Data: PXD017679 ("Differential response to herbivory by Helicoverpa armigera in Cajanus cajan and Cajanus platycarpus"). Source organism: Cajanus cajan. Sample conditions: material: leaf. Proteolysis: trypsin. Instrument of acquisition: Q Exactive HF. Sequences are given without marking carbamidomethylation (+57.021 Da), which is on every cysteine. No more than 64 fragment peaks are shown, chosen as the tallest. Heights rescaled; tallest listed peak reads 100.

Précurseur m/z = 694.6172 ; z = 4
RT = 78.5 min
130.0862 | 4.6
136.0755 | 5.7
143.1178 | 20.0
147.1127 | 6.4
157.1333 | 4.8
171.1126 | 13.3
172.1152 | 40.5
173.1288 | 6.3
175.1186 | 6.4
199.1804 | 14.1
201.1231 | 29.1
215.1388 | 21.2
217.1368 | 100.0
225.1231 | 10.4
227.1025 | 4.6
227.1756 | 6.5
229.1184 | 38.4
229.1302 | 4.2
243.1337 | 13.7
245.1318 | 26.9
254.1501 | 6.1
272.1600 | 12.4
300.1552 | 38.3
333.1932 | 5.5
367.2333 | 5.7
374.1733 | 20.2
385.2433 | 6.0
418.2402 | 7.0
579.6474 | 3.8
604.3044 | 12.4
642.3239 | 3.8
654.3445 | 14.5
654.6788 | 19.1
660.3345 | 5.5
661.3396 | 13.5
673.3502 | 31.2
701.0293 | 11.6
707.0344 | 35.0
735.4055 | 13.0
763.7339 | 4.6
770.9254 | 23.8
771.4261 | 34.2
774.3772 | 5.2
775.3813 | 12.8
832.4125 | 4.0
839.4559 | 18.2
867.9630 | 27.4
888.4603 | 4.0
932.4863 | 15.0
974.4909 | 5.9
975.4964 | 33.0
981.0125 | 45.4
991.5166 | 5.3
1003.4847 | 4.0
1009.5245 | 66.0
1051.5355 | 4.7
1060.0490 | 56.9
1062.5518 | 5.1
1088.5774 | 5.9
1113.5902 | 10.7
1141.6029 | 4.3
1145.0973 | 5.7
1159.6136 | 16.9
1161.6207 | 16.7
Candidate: MIELGITGPEGHALSRPAVLEGEATAR
How sure: confident
Mods: none
Calculated mass: 2774.4385 Da
Intensity explained: 73%
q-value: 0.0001
Order not shown by the fragments: M1-I2, G5-I6, L14-R16, P17-E21, G22-E23, A24-A26
Peak labels: 175.1186: y1, 418.2402: y4, 604.3044: y6, 1113.5902: y11, 735.4055: y14^2+, 770.9254: y15^2+, 839.4559: y16^2+, 867.9630: y17^2+, 932.4863: y18^2+, 981.0125: y19^2+, 654.3445: y19^3+, 1009.5245: y20^2+, 673.3502: y20^3+, 1060.0490: y21^2+, 707.0344: y21^3+, 1145.0973: y23^2+, 763.7339: y23^3+, 245.1318: b2, 374.1733: b3, 229.1302: y2-NH3, 1051.5355: y21-NH3^2+, 217.1368: a2, 143.1178: internal LG-CO, 171.1126: internal LG, 173.1288: internal LS-CO, 201.1231: internal LS, 215.1388: internal IT, 225.1231: internal IE-H2O, 227.1025: internal PE, 243.1337: internal IE, 254.1501: internal GIT-H2O, 272.1600: internal GIT, 300.1552: internal ELG, 385.2433: internal LGIT, 654.6788: y19^3+ isotope, 771.4261: y15^2+ isotope